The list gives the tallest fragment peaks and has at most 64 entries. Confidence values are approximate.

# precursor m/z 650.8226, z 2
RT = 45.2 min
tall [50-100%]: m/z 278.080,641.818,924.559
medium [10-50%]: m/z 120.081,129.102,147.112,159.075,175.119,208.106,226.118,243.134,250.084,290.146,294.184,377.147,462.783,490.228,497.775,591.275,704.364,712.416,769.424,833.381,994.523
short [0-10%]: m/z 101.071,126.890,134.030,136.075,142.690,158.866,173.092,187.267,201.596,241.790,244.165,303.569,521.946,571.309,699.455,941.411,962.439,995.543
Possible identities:
- QPLEELTAEDR (0.99)
Mods: none | Monoisotopic mass: 1299.6307 Da | Precursor error: -0.0 ppm | Bond coverage: 7 of 10 | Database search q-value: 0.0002 | Source protein: Formin like 3 (FMNL3, A0AAA9TGU4) | Protein positions: 702-712 | Organism: Bos taurus | Residues whose order the peaks leave open: Q1-P2, A8-E9
Ions assigned: a1 = 101.071, y1 = 175.119, b2-H2O = 208.106, b2 = 226.118, y2 = 290.146, y4 = 490.228, y5 = 591.275, prec-H2O++ = 641.818, y6 = 704.364, y8 = 962.439

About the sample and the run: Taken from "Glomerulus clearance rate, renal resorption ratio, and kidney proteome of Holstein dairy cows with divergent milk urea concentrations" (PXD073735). The biological source of the sample is Bos taurus. Recorded for this sample: strain: German Holstein; material: kidney cortex and medulla; medium: total mixed ration, 15% crude protein. Digested with trypsin. Spectrometer: Q Exactive HF.